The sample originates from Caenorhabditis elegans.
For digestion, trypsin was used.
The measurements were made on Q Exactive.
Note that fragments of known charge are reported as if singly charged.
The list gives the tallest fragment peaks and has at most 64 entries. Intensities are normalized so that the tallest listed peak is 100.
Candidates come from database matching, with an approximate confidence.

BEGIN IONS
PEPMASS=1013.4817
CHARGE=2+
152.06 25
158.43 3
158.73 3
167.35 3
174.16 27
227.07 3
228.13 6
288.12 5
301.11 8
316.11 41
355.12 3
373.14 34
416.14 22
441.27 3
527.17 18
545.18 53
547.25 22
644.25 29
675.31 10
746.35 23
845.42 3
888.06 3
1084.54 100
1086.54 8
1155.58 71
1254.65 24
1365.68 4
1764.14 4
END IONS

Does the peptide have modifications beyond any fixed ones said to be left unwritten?
Yes, as follows: acetylation on the N-terminus.

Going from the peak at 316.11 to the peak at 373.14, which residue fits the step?
The spacing of 57.03 matches glycine (G), whose residue mass is 57.02.

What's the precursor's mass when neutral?
Evaluating 2 × (m/z − 1.00728) gives 2024.949 Da.

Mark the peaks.
b2-18 227.07, VQ internal 228.13, a3 288.12, DAGG internal 301.11, b3 316.11, b4-18 355.12, b4 373.14, b6-18 527.17, b6 545.18, y5 547.25, b7 644.25, y6 675.31, y7 746.35, y8 845.42, y11 1084.54, y12 1155.58, y13 1254.65, y14-17 1365.68

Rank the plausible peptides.
[+42.0106]-SDAGGDVQVAPAAVAQGPMDK 99%

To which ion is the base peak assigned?
m/z: 1084.54 | Ion: y11 | Description: the last 11 residues (PAAVAQGPMDK), charge 1+

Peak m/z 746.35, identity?
For m/z 746.35, the assignment is y7: the last 7 residues (AQGPMDK), charge 1+.